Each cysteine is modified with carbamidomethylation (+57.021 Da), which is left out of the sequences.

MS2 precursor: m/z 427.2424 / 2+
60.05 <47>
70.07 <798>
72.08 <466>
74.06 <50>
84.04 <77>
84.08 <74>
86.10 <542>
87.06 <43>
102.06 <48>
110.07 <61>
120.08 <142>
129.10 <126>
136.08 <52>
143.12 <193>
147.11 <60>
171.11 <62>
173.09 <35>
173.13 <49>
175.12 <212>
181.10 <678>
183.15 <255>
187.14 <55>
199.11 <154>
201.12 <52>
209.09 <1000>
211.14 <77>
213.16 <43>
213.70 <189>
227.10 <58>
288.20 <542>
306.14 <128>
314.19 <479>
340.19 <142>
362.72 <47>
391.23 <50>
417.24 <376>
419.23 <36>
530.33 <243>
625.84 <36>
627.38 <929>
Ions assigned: 175.12 -> y1, 288.20 -> y2, 417.24 -> y3, 530.33 -> y4, 627.38 -> y5, 314.19 -> y5^2, 362.72 -> y6^2, 227.10 -> b2, 209.09 -> b2-H2O, 306.14 -> b3-H2O, 419.23 -> b4-H2O, 102.06 -> a1, 199.11 -> a2, 183.15 -> PL-CO internal, 211.14 -> PL internal, 340.19 -> PLE internal, 70.07 -> P immonium, 84.04 -> E-H2O immonium, 86.10 -> L/I immonium
ID: EPPLEIR
Confidence: near certain
Other contenders: none in contention
Formula: C38H64N10O12
Theoretical neutral mass: 852.4705 Da
Explained intensity: 71%
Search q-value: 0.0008
Organism: Cryptococcus neoformans
Residues whose order the peaks leave open: none

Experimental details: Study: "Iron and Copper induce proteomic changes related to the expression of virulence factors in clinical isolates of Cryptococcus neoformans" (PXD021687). Sample origin: Cryptococcus neoformans VNI. The peptides result from digestion with trypsin. Data were collected on Q Exactive HF.